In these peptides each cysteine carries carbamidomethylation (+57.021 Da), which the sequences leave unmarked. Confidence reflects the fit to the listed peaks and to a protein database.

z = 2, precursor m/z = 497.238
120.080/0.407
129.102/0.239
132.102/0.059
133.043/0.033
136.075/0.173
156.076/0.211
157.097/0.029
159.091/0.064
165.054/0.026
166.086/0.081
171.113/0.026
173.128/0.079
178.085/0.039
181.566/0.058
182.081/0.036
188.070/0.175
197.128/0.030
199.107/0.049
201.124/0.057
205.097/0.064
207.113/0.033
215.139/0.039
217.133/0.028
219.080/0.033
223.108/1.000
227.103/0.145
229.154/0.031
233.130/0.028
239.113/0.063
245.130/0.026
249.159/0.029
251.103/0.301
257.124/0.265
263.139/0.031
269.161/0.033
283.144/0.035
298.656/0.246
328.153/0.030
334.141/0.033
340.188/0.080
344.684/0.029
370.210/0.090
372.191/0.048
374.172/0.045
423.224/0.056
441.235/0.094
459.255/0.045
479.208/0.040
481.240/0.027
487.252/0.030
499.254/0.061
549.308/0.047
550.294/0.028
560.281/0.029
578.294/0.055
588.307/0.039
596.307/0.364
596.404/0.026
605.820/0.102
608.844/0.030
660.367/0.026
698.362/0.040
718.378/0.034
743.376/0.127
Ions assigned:
y(1) +H 156.076
y(2) +T 257.124
y(3) +I 370.210
y(4) +E 499.254
y(5) +P 596.307
y(5) 2+ 298.656
y(6) +F 743.376
y(6) 2+ 372.191
b(2) +SY 251.103
y(2)-H2O 239.113
y(4)-H2O 481.240
y(5)-H2O 578.294
a(2) 223.108
int IT-H2O 197.128
int PE-CO 199.107
int IT 215.139
int FP-CO 217.133
int PE 227.103
int FP 245.130
int PEI 340.188
int FPE 374.172
int PEIT 441.235
imm. F 120.080
imm. Y 136.075
Peptide: SYFPEITH - very strong, 99%
Molecular formula: C47H64N10O14
Bonds covered: 6 of 7
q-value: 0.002
Protein match: Tyrosine-protein kinase JAK1 (JAK1, P23458)
Protein positions: 367-374
Taxon: Homo sapiens
Measured neutral mass: 992.461 Da
Cleavage: one end was not made by the enzyme

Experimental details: The biological material was derived from Homo sapiens. Digestion enzyme: chymotrypsin. The measurements used Orbitrap Eclipse as the mass spectrometer and HCD for fragmentation.